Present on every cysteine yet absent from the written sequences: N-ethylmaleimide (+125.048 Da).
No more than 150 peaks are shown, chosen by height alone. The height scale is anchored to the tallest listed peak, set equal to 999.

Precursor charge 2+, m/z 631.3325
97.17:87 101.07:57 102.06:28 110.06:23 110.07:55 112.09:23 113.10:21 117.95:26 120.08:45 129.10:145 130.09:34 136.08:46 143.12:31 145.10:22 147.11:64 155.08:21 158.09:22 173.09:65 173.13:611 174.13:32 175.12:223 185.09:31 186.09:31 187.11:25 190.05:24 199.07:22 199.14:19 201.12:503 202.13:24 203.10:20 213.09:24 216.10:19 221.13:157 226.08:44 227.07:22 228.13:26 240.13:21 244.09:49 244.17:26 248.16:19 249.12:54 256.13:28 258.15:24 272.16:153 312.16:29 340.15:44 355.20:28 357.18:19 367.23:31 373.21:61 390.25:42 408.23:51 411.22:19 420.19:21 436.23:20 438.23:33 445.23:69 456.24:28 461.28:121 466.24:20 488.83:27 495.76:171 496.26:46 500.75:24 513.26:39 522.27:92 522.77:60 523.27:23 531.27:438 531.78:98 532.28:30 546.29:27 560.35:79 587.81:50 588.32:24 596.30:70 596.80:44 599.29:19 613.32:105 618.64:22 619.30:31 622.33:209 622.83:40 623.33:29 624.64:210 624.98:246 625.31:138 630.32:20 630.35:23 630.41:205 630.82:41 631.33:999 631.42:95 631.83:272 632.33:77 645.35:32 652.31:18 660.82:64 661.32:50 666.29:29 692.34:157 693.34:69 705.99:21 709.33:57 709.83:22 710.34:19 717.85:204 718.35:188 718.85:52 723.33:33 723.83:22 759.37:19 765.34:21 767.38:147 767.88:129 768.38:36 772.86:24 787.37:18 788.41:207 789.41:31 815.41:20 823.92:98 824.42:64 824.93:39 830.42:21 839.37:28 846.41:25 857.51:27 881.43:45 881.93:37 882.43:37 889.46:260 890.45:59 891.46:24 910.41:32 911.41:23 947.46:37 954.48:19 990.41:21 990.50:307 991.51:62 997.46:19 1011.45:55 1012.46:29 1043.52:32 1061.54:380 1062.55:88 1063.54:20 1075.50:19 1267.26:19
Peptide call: SLATTCVASKR - 99%
Calculated monoisotopic mass: 1260.6496 Da; Error: +0.7 ppm; Bonds covered: 9 of 10; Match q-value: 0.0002; Neutral mass: 1260.650 Da
Annotation:
112.09 → Imm-R-NH3
145.10 → int(AT-CO)
155.08 → int(AT-H2O)
158.09 → y1-NH3
173.09 → int(AT)
173.13 → a2
174.13 → a2 M+1
175.12 → y1
185.09 → int(TT-H2O)
201.12 → b2
202.13 → b2 M+1
203.10 → int(TT)
240.13 → int(VAS-H2O)
244.17 → a3
258.15 → int(VAS)
272.16 → b3
355.20 → b4-H2O
373.21 → b4
390.25 → y3
436.23 → y7-H2O(2+)
445.23 → y7(2+)
456.24 → b5-H2O
461.28 → y4
495.76 → y8(2+)
496.26 → y8(2+) M+1
522.27 → y9-H2O(2+)
522.77 → y9-H2O(2+) M+1
523.27 → y9-H2O(2+) M+2
531.27 → y9(2+)
531.78 → y9(2+) M+1
532.28 → y9(2+) M+2
560.35 → y5
587.81 → y10(2+)
588.32 → y10(2+) M+1
622.33 → p-H2O(2+)
622.83 → p-H2O(2+) M+1
623.33 → p-H2O(2+) M+2
631.33 → p(2+)
631.83 → p(2+) M+1
632.33 → p(2+) M+2
788.41 → y6
789.41 → y6 M+1
889.46 → y7
890.45 → y7 M+1
891.46 → y7 M+2
990.50 → y8
991.51 → y8 M+1
1043.52 → y9-H2O
1061.54 → y9
1062.55 → y9 M+1
1063.54 → y9 M+2

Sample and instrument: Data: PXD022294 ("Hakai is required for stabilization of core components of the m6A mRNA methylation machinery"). Sample origin: Drosophila melanogaster. Experimental condition: strain: S2R+; material: cells; genotype: control knockdown (lacZ dsRNA). Protease: trypsin. MS/MS on Q Exactive Plus, fragmentation by HCD.